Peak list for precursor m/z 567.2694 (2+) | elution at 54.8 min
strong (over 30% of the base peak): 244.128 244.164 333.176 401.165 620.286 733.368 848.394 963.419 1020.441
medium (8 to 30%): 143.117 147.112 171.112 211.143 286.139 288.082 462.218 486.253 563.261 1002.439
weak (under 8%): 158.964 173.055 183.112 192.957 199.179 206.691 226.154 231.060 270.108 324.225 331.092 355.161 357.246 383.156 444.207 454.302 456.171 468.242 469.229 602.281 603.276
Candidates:
  LGDDLGTEGEK (prob. 99%)
Modifications: none | Chemical formula: C46H76N12O21 | Mass error: -0.5 ppm | Intensity explained: 79% | Bond coverage: 9 of 10 | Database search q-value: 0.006 | Protein: Aspartate--tRNA(Asp) ligase (aspC, R9T6A7) | Peptide ends: one end was not made by the enzyme | Residues the ladder does not order: G9-E10
Interpreted peaks:
y6 620.286
y10 1020.441
y7 733.368
y9 963.419
y3 333.176
b4 401.165
y8 848.394
b2 171.112
y5 563.261
b3 286.139
int. GDD 288.082
y4 462.218
y10-H2O 1002.439
y1 147.112
a2 143.117
y6-H2O 602.281
int. DD 231.060
y4-H2O 444.207
b4-H2O 383.156
int. GD 173.055

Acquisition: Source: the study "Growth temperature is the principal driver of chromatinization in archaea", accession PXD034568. Recorded for this sample: organism: Methanomassiliicoccus luminyensis; strain: DSM 25720; material: cells; extract: whole cell extract; time: 10 days growth. Enzymatic digestion was performed using trypsin. Fragment spectra were generated by HCD and measured on Q Exactive.